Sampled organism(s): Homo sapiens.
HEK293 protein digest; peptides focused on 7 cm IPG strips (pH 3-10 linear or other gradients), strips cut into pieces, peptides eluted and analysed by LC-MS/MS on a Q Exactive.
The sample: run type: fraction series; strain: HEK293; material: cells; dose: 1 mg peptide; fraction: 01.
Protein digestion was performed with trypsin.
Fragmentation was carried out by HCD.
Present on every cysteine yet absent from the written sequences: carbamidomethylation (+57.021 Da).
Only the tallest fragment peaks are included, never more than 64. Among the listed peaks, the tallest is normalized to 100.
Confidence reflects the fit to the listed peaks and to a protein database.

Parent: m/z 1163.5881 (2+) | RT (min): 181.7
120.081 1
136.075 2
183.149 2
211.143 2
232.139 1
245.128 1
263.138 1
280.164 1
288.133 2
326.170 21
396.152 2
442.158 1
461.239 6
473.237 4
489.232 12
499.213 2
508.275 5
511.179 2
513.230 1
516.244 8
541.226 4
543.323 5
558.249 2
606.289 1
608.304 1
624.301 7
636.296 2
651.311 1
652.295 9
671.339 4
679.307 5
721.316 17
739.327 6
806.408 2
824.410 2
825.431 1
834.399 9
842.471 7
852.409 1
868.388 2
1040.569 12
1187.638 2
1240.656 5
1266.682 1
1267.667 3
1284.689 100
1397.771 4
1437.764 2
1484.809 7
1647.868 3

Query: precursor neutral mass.
First m/z − 1.00728, then × 2: 2325.162 Da.

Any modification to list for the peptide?
Yes, carbamylation on the N-terminus.

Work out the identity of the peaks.
120.08 imm. F
136.08 imm. Y
183.15 int. PL-CO
211.14 int. PL
232.14 y2+
245.13 int. PF
288.13 b2+
326.17 int. PLD
442.16 int. DYY
461.24 int. YSIP
489.23 int. PLDY
516.24 b4+
543.32 y5+
651.31 a5+
652.30 int. PLDYY
679.31 b5+
739.33 int. PLDYYS
842.47 y8+
1040.57 y10+
1187.64 y11+
1266.68 y12-H2O+
1267.67 y12-NH3+
1284.69 y12+
1397.77 y13+
1484.81 y14+
1647.87 y15+

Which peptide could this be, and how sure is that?
[Carbamyl]-FPLDYYSIPFPTPTTPLTGR (confident, 99%)

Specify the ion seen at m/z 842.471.
The annotation at m/z 842.471 is y8+, which stands for the last 8 residues (PTTPLTGR), charge 1+.

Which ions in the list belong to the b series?
b2, b4 and b5.

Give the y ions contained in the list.
y2, y5, y8, y10, y11, y12, y13, y14 and y15.

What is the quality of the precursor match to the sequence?
Theoretical m/z 1163.5913; mass error -2.8 ppm.